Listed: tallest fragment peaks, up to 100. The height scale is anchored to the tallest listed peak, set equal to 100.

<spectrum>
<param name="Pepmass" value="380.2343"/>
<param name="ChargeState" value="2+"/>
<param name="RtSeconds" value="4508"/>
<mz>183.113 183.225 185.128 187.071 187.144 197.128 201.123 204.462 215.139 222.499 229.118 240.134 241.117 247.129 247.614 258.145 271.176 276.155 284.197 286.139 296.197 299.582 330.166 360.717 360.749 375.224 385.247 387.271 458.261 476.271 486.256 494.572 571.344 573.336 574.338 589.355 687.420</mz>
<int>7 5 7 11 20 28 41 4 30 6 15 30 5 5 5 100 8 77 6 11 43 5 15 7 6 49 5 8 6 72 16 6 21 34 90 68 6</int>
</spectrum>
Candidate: GLLTVEK (confident)
Elemental formula: C34H62N8O11 | Error: +0.3 ppm | Intensity explained: 64% | Bonds covered: 4 of 6 | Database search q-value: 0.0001 | From protein: Aconitate hydratase B (acn, Q8KEY9) | Organism: Chlorobaculum tepidum | Measured neutral mass: 758.454 Da | Residues the ladder does not order: G1-L2, E6-K7
Matched peaks: 183.113 [int TV-H2O]; 187.144 [int LT-CO]; 197.128 [int LT-H2O]; 201.123 [int TV]; 215.139 [int LT]; 229.118 [int VE]; 258.145 [y2-H2O]; 276.155 [y2]; 284.197 [b3]; 330.166 [int TVE]; 375.224 [y3]; 385.247 [b4]; 458.261 [y4-H2O]; 476.271 [y4]; 571.344 [y5-H2O]; 589.355 [y5]

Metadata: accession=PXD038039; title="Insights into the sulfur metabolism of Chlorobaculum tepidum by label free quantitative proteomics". This one is from Chlorobaculum tepidum TLS. Recorded for this sample: material: whole cell lysate; time: 20 hours post incubation. The peptides come from proteins digested with trypsin. Dissociation method: HCD.